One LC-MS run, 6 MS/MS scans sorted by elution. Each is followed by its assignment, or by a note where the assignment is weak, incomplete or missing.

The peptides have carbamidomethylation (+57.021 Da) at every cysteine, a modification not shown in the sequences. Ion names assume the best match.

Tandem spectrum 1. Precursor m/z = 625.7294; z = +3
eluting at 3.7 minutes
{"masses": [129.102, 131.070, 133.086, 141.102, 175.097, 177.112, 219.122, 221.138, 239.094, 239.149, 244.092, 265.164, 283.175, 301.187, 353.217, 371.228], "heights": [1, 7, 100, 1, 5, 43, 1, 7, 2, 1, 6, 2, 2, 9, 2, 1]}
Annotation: no ion series assigned
Assignment: no peptide assigned

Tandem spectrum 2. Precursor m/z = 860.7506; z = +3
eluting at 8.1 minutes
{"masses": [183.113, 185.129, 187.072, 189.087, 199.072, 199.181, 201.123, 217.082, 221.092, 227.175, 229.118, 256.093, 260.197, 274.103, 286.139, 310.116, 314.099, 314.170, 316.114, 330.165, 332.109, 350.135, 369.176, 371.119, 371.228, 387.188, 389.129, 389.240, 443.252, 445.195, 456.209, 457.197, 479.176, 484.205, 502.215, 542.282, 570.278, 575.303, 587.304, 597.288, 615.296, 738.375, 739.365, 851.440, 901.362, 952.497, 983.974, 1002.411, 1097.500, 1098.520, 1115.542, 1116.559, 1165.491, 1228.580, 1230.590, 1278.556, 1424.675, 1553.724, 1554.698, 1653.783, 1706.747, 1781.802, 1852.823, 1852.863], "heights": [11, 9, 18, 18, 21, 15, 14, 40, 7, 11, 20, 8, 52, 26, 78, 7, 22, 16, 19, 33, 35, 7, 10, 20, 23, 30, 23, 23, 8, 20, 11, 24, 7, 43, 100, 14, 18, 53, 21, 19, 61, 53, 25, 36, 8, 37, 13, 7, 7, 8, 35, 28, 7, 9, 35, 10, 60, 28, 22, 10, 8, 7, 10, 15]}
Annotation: no ion series assigned
Assignment: unidentified

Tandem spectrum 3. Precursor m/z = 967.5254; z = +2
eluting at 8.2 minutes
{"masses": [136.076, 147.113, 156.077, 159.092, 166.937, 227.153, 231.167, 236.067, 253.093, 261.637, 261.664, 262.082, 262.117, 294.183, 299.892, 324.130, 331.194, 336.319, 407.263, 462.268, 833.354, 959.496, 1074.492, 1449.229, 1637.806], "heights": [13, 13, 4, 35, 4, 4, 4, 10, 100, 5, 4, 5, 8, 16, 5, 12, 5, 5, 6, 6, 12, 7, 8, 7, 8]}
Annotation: no ion series assigned
Assignment: not identified

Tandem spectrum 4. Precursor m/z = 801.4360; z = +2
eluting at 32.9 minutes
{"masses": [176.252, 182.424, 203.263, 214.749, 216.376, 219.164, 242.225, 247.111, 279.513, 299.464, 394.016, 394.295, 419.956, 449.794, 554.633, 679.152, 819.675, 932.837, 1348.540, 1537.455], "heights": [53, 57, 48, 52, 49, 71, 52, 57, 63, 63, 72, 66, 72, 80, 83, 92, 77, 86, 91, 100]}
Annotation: no ion series assigned
Assignment: none found

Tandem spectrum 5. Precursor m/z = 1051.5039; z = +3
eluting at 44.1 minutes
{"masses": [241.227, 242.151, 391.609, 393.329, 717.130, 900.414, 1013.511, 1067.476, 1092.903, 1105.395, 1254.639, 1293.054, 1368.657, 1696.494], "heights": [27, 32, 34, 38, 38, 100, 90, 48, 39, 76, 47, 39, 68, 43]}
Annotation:
| m/z | ion |
|---|---|
| 242.15 | LQ internal |
| 900.41 | b8 |
| 1013.51 | b9 |
| 1067.48 | y10 |
| 1254.64 | b11 |
| 1368.66 | y13 |
Assignment: AHSNVYDLLLQVMDNATLSDNSGNQASFK - tentative, 60% / other - tentative, 40%

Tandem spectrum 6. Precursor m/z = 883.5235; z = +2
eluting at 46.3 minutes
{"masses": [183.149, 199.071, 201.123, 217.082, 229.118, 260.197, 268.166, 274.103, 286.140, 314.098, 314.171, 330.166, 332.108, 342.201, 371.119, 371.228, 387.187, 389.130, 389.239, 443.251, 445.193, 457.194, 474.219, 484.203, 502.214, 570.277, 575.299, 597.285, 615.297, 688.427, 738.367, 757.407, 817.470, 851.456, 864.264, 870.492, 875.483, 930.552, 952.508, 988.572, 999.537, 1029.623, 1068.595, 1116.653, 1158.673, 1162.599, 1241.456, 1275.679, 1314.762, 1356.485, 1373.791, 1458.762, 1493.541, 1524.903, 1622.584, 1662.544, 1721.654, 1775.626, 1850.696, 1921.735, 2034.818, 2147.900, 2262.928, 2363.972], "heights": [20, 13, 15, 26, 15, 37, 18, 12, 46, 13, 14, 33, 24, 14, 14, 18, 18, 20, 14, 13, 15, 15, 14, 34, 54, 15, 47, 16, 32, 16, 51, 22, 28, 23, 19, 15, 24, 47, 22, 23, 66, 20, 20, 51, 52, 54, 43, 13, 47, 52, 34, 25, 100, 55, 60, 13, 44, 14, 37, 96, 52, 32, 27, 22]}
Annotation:
| m/z | ion |
|---|---|
| 875.48 | y8 |
| 988.57 | y9 |
| 1158.67 | y11 |
| 1314.76 | y13 |
| 1524.90 | y15 |
Assignment: GAIPIGVGLIESAINLTK - good, 90%
Mods: none
Apparently also in the isolation window: AISKEEVLEYIGSLSVLELSELVK, 3+, precursor 883.49. Ions: y6 688.43, b7 757.41, y7 817.47, b8 870.49, y8 930.55, b9 999.54, y9 1029.62, y10 1116.65, b10 1162.60, b11 1275.68, y13 1373.79

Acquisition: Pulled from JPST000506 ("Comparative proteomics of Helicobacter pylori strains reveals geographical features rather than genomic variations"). Sample details: organism: Helicobacter pylori. Proteolytic enzyme: trypsin.